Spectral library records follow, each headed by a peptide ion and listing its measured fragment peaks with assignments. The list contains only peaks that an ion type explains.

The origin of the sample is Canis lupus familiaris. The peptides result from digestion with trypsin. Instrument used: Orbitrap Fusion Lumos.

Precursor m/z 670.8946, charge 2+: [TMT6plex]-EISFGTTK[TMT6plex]
120.081 3 F immonium
230.170 100 intact tag
331.218 30 a1
359.213 72 b1
376.276 30 y1
444.303 16 a2
472.298 38 b2
477.325 19 y2
531.338 4 a3
559.330 34 b3
578.373 13 y3
617.386 4 y4-H2O
635.394 31 y4
661.891 12 precursor-H2O(2+)
678.402 7 a4
688.387 8 b4-H2O
706.400 13 b4
763.418 17 b5
782.462 21 y5
836.472 8 a6
846.456 5 b6-H2O
864.467 14 b6
869.494 46 y6
947.500 4 b7-H2O
965.515 13 b7
982.579 31 y7
Estimated probability: 99%

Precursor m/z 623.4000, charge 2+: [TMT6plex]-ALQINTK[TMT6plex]
230.170 100 intact tag
273.212 11 a1
301.207 23 b1
376.275 30 y1
414.290 14 b2
477.322 10 y2
542.349 25 b3
591.367 15 y3
655.430 9 b4
704.449 13 y4
769.477 7 b5
832.512 8 y5
945.591 10 y6
Estimated probability: 99%

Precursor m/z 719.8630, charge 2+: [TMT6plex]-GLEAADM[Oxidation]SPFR
158.092 5 y1-NH3
175.119 22 y1
230.170 32 intact tag
287.191 18 b1
305.161 7 y2-NH3
372.281 13 a2
400.275 18 b2
402.213 35 y3-NH3
419.240 27 y3
489.245 9 y4-NH3
501.324 12 a3
506.272 14 y4
529.318 31 b3
572.360 4 a4
589.310 89 y5-CH4SO
600.357 28 b4
653.310 13 y5
671.393 21 b5
704.340 5 y6-CH4SO
758.424 23 a6
775.374 7 y7-CH4SO
786.420 100 b6
846.411 16 y8-CH4SO
869.459 19 b7-CH4SO
933.451 5 b7
956.489 21 b8-CH4SO
975.453 14 y9-CH4SO
1020.495 6 b8
1088.537 7 y10-CH4SO
Estimated probability: 99%